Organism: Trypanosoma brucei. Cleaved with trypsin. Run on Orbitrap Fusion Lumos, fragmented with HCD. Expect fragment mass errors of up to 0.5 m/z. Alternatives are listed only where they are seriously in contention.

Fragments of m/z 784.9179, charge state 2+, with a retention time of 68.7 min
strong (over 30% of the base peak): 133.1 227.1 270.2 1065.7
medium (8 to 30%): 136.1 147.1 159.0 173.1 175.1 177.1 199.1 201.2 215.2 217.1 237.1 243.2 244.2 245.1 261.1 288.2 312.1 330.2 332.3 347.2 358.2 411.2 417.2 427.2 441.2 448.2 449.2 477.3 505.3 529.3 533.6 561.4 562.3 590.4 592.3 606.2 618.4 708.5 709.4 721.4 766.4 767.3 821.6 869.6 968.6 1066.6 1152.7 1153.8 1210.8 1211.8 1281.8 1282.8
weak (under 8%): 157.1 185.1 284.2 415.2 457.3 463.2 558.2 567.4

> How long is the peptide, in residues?
Residues: 14.

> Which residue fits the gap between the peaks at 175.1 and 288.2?
Peak-to-peak difference 113.1; matches leucine or isoleucine (L/I), residue mass 113.1.

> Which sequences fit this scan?
SSLESPFIFITAEK
Estimated probability: 99%

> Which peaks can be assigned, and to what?
147.1 [a2 or y1]; 157.1 [b2-H2O]; 175.1 [b2]; 270.2 [b3-H2O]; 288.2 [b3]; 347.2 [y3]; 411.2 [y7++]; 417.2 [b4]; 448.2 [y4]; 449.2 [y4 isotope]; 533.6 [y9++]; 561.4 [y5]; 708.5 [y6]; 709.4 [y6 isotope]; 821.6 [y7]; 968.6 [y8]; 1065.7 [y9]; 1066.6 [y9 isotope]; 1152.7 [y10]; 1153.8 [y10 isotope]; 1281.8 [y11]; 1282.8 [y11 isotope]